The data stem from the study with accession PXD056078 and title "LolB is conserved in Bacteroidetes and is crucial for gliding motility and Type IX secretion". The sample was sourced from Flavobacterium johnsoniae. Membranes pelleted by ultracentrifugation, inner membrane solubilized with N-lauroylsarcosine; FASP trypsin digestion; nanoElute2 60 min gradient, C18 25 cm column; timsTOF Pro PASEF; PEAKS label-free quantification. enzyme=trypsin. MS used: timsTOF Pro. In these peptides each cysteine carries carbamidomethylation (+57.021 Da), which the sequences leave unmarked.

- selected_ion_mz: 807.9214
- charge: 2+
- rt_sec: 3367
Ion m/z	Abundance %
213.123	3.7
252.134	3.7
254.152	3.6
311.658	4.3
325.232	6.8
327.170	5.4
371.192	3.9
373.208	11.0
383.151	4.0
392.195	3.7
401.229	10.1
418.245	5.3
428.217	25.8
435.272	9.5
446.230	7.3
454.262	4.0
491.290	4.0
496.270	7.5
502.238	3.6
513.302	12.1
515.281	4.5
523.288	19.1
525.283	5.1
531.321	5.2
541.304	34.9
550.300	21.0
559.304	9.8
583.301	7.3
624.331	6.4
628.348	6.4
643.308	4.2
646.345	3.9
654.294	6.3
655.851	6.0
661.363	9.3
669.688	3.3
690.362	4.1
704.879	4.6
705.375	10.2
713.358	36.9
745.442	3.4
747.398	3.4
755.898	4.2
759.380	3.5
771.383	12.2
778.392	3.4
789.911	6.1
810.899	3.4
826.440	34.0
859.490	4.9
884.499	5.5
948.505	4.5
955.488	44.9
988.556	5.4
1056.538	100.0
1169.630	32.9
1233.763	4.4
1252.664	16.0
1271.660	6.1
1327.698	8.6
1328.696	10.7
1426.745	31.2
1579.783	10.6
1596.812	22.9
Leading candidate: STVGTITEIYDFLR
Estimated confidence: almost certain, 99%
Formula: C73H115N17O24
Precursor error: -1.1 ppm
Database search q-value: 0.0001
Neutral mass: 1613.828 Da
Order not fixed by the main ion series: S1-T2, G4-T5, F12-R14
Peak identities:
327.170: b4-H2O
373.208: internal GTIT
418.245: y3-NH3
428.217: b5-H2O
435.272: y3
446.230: b5
541.304: b6-H2O
550.300: y4
559.304: b6
704.879: y12-H2O++
705.375: y12-NH3++
713.358: y5
755.898: y13-NH3++
771.383: b8-H2O
826.440: y6
955.488: y7
1056.538: y8
1169.630: y9
1252.664: y10-H2O
1327.698: y11
1328.696: y11 iso1
1426.745: y12